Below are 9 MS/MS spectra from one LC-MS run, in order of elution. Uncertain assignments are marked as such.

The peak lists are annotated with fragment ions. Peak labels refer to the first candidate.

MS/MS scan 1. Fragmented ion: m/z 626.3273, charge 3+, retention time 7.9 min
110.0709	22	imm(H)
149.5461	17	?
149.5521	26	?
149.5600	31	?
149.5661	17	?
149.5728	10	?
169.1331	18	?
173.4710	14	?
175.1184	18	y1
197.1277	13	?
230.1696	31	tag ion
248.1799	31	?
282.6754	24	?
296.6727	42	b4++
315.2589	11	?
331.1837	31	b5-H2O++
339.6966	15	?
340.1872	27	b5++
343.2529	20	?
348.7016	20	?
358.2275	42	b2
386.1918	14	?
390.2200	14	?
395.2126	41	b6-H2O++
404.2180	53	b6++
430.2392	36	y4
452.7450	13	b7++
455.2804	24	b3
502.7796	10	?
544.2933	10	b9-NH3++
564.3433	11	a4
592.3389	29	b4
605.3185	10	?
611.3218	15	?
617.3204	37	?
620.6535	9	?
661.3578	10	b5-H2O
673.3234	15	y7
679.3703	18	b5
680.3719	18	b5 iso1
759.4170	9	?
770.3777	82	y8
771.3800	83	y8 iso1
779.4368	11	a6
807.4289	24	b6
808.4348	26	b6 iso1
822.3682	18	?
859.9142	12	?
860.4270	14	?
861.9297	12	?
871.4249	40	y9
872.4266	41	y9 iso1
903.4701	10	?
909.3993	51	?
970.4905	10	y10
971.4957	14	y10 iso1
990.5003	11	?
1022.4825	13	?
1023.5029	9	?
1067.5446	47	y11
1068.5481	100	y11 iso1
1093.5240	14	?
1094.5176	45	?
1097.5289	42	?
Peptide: [TMT6plex]-GAPHSQPVTPGADGTPR picked at isotope +3 (99%)
Chemical formula: C77[13C]4H129N24[15N]O26
Taxon: Chaetomium thermophilum

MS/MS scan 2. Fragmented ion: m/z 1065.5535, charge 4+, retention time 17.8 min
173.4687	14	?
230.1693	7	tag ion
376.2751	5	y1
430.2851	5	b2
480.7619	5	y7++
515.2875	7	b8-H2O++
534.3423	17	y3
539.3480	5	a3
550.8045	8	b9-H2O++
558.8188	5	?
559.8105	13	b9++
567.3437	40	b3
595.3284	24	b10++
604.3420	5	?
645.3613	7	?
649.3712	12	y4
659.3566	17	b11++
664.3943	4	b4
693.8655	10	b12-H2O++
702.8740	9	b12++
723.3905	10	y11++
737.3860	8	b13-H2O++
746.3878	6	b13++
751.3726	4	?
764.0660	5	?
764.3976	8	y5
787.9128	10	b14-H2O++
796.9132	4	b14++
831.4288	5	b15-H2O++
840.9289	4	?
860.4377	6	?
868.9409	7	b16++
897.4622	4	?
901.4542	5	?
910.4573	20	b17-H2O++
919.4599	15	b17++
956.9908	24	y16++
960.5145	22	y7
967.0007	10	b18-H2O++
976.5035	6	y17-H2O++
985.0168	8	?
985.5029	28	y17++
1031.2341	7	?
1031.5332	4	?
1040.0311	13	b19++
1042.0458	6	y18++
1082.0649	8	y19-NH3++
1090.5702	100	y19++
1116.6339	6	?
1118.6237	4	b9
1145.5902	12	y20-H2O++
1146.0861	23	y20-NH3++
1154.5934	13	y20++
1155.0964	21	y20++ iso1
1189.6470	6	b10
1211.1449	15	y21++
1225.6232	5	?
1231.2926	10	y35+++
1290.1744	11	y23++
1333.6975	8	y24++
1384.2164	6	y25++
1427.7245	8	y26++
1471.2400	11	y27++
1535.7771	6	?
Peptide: [TMT6plex]-LSHPPQGTAAQSSTSGTIQPLGPPSADRETVPVDDASK[TMT6plex] picked at isotope +1 (99%)
Chemical formula: C176[13C]8H299N49[15N]2O64
Taxon: Chaetomium thermophilum

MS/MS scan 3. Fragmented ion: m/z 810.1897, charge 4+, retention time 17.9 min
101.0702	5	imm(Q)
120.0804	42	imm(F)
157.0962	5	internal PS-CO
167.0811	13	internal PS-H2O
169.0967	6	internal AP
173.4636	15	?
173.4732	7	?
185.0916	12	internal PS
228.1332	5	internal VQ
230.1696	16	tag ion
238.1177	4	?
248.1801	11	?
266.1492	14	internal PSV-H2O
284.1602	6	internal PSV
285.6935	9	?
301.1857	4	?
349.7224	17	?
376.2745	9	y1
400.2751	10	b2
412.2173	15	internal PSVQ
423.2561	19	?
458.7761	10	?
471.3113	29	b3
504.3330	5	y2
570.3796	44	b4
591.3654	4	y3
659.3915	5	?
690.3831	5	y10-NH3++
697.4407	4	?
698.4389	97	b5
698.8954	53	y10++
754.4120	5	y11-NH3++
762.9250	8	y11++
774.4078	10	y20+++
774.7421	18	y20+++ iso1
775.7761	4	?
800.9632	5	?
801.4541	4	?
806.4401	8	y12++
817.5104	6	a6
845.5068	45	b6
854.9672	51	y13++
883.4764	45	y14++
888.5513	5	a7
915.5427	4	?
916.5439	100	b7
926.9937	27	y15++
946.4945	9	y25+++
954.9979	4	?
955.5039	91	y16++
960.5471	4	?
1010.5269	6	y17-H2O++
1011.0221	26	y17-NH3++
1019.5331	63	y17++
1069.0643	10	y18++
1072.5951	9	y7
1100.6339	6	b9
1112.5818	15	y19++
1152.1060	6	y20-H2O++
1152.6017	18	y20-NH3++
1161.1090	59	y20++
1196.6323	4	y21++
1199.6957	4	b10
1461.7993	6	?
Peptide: [TMT6plex]-AVAVQFAPSVQGSGPSQPARPQQQSQK[TMT6plex] picked at isotope +1 (99%)
Chemical formula: C135[13C]8H232N40[15N]2O43
Taxon: Chaetomium thermophilum

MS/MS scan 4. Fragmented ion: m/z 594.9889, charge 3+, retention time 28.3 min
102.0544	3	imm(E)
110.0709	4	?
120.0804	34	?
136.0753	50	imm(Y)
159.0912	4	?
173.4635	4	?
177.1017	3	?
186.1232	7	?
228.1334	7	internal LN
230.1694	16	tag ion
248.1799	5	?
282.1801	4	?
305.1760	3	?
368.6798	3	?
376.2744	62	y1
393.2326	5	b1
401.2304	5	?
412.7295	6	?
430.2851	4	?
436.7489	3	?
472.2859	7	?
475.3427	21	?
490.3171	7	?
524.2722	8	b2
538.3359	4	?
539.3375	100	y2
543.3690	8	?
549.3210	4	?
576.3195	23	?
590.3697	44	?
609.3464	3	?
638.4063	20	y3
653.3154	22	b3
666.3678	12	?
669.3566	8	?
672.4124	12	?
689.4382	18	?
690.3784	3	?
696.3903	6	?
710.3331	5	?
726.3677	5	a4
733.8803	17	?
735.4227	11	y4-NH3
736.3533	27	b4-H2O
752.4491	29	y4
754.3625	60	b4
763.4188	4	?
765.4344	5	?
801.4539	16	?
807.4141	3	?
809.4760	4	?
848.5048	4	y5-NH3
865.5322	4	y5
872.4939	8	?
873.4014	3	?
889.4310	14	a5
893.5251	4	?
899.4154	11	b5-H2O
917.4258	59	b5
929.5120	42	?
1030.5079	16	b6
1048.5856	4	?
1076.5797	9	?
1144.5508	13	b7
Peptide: [TMT6plex]-YMETYLNVYK[TMT6plex] picked at isotope +1 (99%)
Chemical formula: C78[13C]8H130N14[15N]2O22S
Taxon: Chaetomium thermophilum

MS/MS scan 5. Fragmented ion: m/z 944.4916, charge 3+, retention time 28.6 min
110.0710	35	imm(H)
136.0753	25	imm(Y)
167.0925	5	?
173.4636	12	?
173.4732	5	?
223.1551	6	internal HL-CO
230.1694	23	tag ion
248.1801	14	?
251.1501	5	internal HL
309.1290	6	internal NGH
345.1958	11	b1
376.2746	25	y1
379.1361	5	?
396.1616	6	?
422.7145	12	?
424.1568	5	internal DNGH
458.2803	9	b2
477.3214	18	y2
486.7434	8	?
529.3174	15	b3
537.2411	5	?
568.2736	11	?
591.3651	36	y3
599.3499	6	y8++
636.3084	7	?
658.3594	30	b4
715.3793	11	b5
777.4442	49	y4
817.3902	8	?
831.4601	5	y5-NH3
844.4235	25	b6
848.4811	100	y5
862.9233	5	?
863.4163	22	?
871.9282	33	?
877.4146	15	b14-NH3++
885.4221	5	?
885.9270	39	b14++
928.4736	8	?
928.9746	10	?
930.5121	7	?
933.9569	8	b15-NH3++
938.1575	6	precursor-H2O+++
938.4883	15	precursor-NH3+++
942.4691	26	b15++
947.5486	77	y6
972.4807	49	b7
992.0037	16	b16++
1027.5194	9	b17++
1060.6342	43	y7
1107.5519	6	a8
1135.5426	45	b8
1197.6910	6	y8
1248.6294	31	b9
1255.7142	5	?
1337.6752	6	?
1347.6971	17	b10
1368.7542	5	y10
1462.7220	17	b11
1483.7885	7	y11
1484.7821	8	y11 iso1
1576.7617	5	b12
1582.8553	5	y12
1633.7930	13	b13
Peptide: [TMT6plex]-DLAEGEQYIVDNGHLVAWNTK[TMT6plex] picked at isotope +1 (99%)
Chemical formula: C121[13C]8H198N30[15N]2O39
Taxon: Chaetomium thermophilum

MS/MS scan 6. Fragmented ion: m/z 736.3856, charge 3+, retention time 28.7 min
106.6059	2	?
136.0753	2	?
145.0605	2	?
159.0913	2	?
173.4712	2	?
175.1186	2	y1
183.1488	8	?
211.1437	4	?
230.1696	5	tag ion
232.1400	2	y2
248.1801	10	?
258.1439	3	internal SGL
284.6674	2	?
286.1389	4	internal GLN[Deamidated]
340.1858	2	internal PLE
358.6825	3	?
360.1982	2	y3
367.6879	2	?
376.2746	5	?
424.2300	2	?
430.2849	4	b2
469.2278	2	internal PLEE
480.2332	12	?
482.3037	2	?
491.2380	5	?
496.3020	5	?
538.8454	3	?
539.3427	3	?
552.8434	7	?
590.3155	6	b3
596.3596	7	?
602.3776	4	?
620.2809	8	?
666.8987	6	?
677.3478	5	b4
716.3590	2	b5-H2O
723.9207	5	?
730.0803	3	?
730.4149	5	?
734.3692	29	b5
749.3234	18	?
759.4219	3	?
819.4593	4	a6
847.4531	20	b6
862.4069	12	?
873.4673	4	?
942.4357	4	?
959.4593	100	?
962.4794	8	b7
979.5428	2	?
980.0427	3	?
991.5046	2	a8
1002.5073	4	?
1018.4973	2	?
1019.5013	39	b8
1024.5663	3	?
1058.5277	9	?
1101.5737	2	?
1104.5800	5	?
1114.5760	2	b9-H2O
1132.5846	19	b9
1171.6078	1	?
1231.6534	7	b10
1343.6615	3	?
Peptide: [TMT6plex]-TVC[Carbamidomethyl]SGLN[Deamidated]GLVPLEEM[Oxidation]QGR picked at isotope +1 (80%) / something else (20%)

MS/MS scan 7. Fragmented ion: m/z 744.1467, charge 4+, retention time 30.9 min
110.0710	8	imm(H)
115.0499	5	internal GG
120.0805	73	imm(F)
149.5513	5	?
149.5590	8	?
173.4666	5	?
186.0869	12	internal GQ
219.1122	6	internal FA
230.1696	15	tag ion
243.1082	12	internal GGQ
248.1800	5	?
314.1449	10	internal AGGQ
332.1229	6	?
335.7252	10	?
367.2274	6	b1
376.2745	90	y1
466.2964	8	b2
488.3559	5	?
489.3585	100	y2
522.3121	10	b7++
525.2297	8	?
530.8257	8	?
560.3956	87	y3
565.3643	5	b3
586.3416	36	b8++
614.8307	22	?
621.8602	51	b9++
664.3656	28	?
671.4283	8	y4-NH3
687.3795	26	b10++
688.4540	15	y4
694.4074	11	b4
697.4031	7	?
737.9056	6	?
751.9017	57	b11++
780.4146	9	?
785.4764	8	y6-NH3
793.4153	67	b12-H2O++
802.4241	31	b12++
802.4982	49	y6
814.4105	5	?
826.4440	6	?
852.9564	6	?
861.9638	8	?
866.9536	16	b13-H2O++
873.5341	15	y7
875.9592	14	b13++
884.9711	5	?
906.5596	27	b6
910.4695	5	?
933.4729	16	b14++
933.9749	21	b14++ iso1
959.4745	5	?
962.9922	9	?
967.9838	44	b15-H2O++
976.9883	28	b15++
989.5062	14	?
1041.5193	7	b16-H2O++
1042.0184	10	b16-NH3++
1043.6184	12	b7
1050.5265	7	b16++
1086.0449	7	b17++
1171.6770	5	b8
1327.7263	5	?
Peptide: [TMT6plex]-HVVEVLHQAMETFN[Deamidated]SFAGGQALK[TMT6plex] picked at isotope +1 (90%)
Chemical formula: C128[13C]8H212N32[15N]2O38S
Taxon: Chaetomium thermophilum

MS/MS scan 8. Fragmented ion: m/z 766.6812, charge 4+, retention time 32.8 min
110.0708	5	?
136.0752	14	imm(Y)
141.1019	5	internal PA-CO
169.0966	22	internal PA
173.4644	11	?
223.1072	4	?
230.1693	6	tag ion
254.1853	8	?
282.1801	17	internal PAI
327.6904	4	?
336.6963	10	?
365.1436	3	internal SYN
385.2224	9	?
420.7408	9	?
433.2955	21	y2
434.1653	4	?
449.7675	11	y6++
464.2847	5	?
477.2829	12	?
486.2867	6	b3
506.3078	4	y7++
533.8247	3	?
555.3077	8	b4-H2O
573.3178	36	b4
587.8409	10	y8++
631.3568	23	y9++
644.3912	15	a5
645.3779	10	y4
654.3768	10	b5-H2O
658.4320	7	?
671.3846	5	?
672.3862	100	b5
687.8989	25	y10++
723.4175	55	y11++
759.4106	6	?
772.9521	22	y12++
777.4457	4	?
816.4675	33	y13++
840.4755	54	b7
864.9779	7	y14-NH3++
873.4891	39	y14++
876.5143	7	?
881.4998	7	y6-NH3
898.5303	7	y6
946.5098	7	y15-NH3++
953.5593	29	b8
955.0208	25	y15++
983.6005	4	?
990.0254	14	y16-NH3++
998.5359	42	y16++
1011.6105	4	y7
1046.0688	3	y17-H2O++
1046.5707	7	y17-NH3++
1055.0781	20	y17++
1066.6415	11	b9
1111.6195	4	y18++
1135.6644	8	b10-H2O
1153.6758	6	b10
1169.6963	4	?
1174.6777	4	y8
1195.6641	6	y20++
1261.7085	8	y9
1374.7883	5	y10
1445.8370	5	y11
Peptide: [TMT6plex]-AANSVPAILSYNSVALSYLPRPDGK[TMT6plex] picked at isotope +2 (99%)
Chemical formula: C133[13C]8H227N33[15N]2O40
Taxon: Chaetomium thermophilum

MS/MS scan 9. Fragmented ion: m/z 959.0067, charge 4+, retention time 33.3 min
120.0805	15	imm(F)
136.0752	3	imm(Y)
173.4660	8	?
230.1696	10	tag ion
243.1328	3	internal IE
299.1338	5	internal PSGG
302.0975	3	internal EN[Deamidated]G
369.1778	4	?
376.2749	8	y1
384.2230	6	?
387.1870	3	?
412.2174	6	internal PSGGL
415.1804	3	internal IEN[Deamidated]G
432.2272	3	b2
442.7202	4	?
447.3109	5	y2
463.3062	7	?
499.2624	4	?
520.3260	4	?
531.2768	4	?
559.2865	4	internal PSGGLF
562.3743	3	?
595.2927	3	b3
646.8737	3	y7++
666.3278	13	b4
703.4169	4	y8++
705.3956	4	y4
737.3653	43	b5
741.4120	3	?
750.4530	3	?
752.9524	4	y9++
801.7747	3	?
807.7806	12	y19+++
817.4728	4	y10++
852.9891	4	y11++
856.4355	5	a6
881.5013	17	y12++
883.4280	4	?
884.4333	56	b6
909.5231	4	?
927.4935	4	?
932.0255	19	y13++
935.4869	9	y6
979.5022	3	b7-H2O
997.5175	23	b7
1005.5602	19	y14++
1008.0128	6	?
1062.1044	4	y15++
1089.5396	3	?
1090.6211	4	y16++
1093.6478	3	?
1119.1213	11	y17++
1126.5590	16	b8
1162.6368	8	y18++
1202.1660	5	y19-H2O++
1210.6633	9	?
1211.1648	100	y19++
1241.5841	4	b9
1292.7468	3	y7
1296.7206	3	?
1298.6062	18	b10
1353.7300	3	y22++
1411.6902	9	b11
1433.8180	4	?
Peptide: [TMT6plex]-SDYAAFIEN[Deamidated]GIPSGGLFTGAEVLK[TMT6plex]TEEEAK[TMT6plex] picked at isotope +1 (90%)
Chemical formula: C164[13C]12H274N35[15N]3O56
Taxon: Chaetomium thermophilum

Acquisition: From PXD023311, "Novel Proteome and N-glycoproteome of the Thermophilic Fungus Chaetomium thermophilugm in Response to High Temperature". The sample comes from Thermochaetoides thermophila. Sample details: strain: CGMCC 3.17990; material: mycelium; medium: CCM medium; time: 3 days growth; temperature: 30, 50 and 55 °C mixed in one TMT set; fraction: 14. Protein digestion was performed with trypsin. Which instrument and fragmentation? Q Exactive Plus and HCD.